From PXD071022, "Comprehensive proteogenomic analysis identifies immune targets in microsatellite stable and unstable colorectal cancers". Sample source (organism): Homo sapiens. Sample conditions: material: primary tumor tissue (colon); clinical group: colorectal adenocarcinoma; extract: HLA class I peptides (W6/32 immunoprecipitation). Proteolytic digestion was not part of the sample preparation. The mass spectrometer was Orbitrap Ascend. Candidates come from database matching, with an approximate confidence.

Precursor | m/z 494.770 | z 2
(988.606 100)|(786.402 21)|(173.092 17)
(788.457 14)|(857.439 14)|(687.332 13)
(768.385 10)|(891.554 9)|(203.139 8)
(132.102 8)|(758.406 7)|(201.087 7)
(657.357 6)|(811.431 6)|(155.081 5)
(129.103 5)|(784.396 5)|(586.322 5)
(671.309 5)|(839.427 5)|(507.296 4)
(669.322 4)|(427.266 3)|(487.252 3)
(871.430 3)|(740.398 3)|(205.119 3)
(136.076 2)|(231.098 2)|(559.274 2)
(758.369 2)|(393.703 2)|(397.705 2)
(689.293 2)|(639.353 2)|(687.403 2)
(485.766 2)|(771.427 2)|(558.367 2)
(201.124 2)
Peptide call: AETEKQVAL
Estimated confidence: 0.99
PTMs: none
Molecular formula: C42H73N11O16
Calculated monoisotopic mass: 987.5237 Da
Explained intensity: 46%
Taxon: Homo sapiens
Precursor neutral mass: 987.525 Da
Order taken from the database: A1-E2
Peak identities: 132.102: y_1; 203.139: y_2; 558.367: y_5; 687.403: y_6; 788.457: y_7; 201.087: b_2; 559.274: b_5; 687.332: b_6; 786.402: b_7; 393.703: b_7²⁺; 857.439: b_8; 771.427: y_7-NH3; 669.322: b_6-H2O; 768.385: b_7-H2O; 839.427: b_8-H2O; 173.092: a_2; 758.406: a_7; 485.766: precursor-H2O²⁺; 231.098: ET internal; 427.266: KQVA internal; 487.252: TEKQ internal